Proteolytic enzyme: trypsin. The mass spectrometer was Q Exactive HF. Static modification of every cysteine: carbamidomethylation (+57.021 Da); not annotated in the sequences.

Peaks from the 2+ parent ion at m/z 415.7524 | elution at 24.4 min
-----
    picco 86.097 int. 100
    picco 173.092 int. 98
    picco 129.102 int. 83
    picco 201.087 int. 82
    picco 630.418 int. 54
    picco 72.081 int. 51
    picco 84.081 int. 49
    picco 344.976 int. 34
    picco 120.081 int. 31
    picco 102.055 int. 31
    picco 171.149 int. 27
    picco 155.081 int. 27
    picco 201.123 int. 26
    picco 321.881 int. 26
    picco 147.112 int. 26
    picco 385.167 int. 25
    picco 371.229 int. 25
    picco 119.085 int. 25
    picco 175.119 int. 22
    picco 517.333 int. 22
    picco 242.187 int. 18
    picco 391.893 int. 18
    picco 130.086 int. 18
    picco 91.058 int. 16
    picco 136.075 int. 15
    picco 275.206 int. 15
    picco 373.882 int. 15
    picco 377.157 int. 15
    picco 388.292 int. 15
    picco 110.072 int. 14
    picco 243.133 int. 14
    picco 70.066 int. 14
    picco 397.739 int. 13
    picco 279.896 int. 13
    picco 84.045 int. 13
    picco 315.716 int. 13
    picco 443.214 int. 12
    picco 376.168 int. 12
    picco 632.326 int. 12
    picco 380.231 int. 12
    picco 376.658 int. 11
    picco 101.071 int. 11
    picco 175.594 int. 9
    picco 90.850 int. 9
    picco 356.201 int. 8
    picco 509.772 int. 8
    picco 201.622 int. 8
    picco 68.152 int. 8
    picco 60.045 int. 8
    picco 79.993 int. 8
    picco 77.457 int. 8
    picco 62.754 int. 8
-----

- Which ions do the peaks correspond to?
  y1 +K 147.112, y2 +K 275.206, y3 +L 388.292, y4 +E 517.333, y5 +L 630.418, y5(2+) 315.716, y6(2+) +E 380.231, b2 +AE 201.087, b4 +LE 443.214, y1-18 129.102, y1-17 130.086, y6-18(2+) 371.229, a2 173.092, imm E-18 84.045, imm K-17 84.081, imm L/I 86.097, imm E 102.055

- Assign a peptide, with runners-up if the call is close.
  AELELKK - very high

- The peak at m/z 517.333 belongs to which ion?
  m/z 517.333 is assigned as y4, that is, the last 4 residues (ELKK), charge 1+.